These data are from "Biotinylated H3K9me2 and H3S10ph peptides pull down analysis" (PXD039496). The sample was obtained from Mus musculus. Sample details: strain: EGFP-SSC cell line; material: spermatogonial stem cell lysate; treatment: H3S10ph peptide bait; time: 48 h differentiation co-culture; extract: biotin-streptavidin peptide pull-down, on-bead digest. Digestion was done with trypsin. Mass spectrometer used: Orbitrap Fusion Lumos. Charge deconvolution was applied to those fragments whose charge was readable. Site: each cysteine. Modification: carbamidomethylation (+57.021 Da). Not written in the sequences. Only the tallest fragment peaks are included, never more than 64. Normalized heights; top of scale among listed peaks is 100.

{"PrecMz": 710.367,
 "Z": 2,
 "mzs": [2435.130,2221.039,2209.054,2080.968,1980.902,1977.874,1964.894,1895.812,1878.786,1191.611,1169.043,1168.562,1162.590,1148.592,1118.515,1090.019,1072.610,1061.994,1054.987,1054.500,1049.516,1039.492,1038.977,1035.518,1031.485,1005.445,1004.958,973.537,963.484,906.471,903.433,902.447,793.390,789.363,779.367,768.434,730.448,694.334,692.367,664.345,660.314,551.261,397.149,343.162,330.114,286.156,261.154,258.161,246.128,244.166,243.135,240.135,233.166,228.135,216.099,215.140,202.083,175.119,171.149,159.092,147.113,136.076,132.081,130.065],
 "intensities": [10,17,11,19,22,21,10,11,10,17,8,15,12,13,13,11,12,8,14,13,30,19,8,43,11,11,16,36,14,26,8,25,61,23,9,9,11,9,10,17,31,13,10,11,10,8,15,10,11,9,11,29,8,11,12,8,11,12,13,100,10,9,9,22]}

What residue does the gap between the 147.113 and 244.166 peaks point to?
They sit 97.053 apart, and that matches proline (P) (residue mass 97.053).

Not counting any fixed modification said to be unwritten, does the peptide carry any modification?
None to report.

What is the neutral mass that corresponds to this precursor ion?
1418.719 Da, calculated as (m/z − 1.00728) × 2.

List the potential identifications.
ASVLFIEGNMNPK
ID confidence: very strong, 99%

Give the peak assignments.
y6 at 660.314; y9 at 1049.516; b3-H2O at 240.135; y8 at 902.447; y7 at 789.363; y10 at 1162.590; y9-H2O at 1031.485; y1 at 147.113; y2 at 244.166

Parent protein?
PWWP domain-containing DNA repair factor 3A (Pwwp3a, Q6DID5), residues 411 to 423.

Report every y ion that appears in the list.
y1, y2, y6, y7, y8, y9 and y10.